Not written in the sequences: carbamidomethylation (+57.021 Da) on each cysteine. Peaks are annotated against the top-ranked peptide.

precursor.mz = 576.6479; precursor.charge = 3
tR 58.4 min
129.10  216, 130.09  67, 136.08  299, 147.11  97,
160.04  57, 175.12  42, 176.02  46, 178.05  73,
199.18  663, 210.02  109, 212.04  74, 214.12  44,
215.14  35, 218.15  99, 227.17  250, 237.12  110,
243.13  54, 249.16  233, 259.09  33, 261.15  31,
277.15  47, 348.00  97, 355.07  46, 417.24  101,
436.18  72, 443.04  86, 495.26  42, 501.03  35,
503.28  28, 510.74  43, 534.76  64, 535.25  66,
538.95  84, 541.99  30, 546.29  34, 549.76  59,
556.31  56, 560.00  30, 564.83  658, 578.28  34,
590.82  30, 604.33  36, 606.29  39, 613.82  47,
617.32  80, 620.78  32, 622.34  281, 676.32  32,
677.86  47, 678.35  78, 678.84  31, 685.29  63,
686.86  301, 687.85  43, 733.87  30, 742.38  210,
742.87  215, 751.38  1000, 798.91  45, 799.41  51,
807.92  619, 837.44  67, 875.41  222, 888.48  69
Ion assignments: 147.11 = y1 +K, 218.15 = y2 +A, 417.24 = y4 +AQ, 546.29 = y5 +E, 617.32 = y6 +A, 564.83 = y10^2, 622.34 = y11^2 +N[+0.9840], 686.86 = y12^2 +E, 751.38 = y13^2 +E, 807.92 = y14^2 +L, 538.95 = y14^3, 227.17 = b2 +IL, 129.10 = y1-H2O, 130.09 = y1-NH3, 613.82 = y11-NH3^2, 677.86 = y12-H2O^2, 678.35 = y12-NH3^2, 742.38 = y13-H2O^2, 742.87 = y13-NH3^2, 798.91 = y14-H2O^2, 799.41 = y14-NH3^2, 199.18 = a2, 215.14 = int LE-CO, 243.13 = int LE, 259.09 = int EE
Peptide: ILEEN[+0.9840]NRKIAEAQAK, probability 95%
Modified residues: deamidation on N5
Error: +0.3 ppm
Matched intensity: 67%
Bond coverage: 10 of 14
Residues the ladder does not order: N6-I9, A12-Q13

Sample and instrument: Organisms in this study: Homo sapiens and Mus musculus. The protein sample was treated with trypsin for digestion. Mass spectrometer: Q Exactive.